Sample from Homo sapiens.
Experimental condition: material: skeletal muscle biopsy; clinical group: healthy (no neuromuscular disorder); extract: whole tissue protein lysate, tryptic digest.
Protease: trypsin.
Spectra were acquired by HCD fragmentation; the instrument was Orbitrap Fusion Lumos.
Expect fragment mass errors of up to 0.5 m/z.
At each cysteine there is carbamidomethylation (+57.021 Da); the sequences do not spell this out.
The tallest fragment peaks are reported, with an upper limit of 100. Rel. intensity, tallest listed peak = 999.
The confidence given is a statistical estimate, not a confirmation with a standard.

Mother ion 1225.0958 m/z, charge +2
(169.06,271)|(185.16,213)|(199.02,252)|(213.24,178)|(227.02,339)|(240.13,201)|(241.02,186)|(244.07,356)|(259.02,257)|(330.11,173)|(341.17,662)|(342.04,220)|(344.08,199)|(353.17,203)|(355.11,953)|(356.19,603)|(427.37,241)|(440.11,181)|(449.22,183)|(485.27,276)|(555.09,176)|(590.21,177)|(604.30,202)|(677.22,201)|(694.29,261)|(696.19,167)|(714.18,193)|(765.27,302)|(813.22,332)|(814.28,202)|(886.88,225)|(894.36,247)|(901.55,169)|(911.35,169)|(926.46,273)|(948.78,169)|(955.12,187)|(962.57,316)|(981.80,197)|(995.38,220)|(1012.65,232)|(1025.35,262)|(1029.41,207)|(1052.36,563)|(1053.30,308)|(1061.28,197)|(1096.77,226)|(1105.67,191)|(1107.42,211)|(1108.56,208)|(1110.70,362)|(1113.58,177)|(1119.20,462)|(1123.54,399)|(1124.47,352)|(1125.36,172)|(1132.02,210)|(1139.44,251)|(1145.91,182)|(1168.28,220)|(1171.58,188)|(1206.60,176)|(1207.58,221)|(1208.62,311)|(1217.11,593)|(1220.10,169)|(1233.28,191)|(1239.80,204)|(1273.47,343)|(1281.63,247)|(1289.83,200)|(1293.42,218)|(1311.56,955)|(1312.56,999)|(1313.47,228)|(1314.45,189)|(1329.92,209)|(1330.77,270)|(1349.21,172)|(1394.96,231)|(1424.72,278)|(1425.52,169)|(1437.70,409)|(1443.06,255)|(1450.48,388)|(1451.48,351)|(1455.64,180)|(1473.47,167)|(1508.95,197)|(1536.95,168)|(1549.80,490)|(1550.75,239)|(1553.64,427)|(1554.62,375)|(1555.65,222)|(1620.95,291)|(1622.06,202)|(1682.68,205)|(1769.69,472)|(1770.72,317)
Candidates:
  VIPAADLSEQ(+0.98)ISTAGTEASGTGNMK [98%]
Mods: deamidation on Q10
Molecular formula: C101H169N27O41S
Calculated monoisotopic mass: 2448.1690 Da
Mass error: +3.3 ppm
Matched intensity: 28%
Bonds covered: 13 of 24
Order taken from the database: V1-I2, P3-L7, S12-T13, S19-T21, G22-K25
Ions assigned: 185.16 is a2, 213.24 is b2, 353.17 is a4, 449.22 is y4, 590.21 is y6-NH3, 677.22 is y7-NH3, 694.29 is y7, 765.27 is y8, 894.36 is y9, 995.38 is y10, 1025.35 is b10, 1052.36 is y11, 1053.30 is y11 isotope, 1119.20 is y23++, 1123.54 is y12, 1124.47 is y12 isotope, 1207.58 is b12-H2O, 1311.56 is y14, 1424.72 is y15, 1553.64 is y16, 1554.62 is y16 isotope, 1682.68 is y17, 1769.69 is y18, 1770.72 is y18 isotope